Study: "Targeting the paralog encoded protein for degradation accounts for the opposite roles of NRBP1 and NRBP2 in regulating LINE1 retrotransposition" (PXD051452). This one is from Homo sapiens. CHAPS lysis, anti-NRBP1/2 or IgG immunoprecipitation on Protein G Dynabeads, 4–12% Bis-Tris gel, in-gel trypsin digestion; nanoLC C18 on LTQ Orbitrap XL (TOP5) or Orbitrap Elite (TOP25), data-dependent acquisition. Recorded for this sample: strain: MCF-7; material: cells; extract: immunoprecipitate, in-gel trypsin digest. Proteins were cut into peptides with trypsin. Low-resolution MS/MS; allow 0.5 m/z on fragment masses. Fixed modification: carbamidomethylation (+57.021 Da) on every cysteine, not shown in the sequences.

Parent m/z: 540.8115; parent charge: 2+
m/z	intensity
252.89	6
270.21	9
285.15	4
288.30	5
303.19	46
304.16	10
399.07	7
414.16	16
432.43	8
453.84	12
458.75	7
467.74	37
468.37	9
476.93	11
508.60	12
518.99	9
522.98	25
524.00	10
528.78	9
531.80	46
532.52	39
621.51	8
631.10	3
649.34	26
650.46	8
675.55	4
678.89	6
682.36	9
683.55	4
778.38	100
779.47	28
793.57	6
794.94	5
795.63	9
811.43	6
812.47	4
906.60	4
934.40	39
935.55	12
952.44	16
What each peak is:
| m/z | ion |
|---|---|
| 288.30 | y2 +LR |
| 778.38 | y6 |
| 952.44 | y8 +SS |
| 476.93 | y8^2+ |
| 303.19 | b3 +KSS |
| 793.57 | b7 |
| 906.60 | b8 +L |
| 453.84 | b8^2+ |
| 270.21 | y2-H2O |
| 467.74 | y8-H2O^2+ |
| 285.15 | b3-H2O |
| 414.16 | b4-NH3 |
| 531.80 | parent-H2O^2+ |
| 779.47 | y6 isotope |
Proposed peptide: KSSKTFNLR [99%]
Molecular formula: C47H81N15O14 | Monoisotopic mass: 1079.6087 Da | Matched intensity: 54% | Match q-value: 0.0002 | Protein match: Kinesin-like protein KIF16B (KIF16B, Q96L93) | Residues: 165-173